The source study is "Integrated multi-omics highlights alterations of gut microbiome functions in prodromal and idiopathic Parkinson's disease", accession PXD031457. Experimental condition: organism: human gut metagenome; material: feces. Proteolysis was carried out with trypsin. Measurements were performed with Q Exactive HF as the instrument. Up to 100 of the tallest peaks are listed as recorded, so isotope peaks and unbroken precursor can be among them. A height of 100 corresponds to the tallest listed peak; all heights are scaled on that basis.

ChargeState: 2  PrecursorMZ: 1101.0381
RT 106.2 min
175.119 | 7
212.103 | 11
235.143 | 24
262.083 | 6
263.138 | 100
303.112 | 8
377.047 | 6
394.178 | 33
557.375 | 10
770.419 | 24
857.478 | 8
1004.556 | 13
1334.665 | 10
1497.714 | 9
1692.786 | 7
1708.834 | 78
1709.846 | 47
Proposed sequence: VYMVPNYSNEFGQDVLAVR [99%]
Theoretical neutral mass: 2200.0623 Da
Precursor mass error: -0.3 ppm
Intensity explained: 88%
Cleavages seen: 9 of 18
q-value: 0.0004
Neutral mass: 2200.062 Da
Order not shown by the fragments: V1-Y2, P5-N6, S8-E10, G12-D14, V15-V18
Interpreted peaks: 175.119 is y1 | 212.103 is PN internal | 235.143 is a2 | 263.138 is b2 | 394.178 is b3 | 557.375 is y5 | 857.478 is y8 | 1004.556 is y9 | 1334.665 is y12 | 1497.714 is y13 | 1708.834 is y15 | 1709.846 is y15 isotope